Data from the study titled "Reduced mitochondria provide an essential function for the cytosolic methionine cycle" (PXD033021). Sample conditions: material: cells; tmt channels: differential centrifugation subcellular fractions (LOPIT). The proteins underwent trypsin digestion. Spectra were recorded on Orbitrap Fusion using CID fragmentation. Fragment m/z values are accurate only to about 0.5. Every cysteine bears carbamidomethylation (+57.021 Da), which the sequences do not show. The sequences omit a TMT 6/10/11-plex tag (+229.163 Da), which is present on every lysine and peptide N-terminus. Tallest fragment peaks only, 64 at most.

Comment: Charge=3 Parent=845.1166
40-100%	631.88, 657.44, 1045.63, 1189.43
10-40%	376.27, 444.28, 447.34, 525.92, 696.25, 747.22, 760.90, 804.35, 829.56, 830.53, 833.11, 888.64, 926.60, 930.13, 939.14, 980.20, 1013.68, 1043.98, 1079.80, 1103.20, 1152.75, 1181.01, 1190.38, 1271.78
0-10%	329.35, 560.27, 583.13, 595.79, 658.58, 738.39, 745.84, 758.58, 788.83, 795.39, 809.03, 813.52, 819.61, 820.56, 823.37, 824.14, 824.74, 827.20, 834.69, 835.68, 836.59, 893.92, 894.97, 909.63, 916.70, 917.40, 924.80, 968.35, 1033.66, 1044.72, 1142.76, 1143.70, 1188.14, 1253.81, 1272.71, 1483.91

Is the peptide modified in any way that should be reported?
No.

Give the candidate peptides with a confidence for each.
VDMTAFRPDEESPATPLAK
Confidence: high, 99%

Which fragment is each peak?
631.88	b9^2
657.44	y4
1045.63	y17^2
1271.78	y10
760.90	b11^2
939.14	b15^2
444.28	b2
1103.20	y18^2
804.35	b12^2
696.25	b10^2
525.92	b7^2
926.60	y7
1079.80	b18^2
447.34	y2
1043.98	b17^2
1013.68	y8
829.56	y6
980.20	y16^2
376.27	y1
888.64	b14^2
658.58	y4 M+1
1142.76	y9
795.39	b12-H2O^2
1272.71	y10 M+1
909.63	y7-NH3
893.92	y14^2
1483.91	y12
1143.70	y9 M+1
758.58	y5
560.27	y3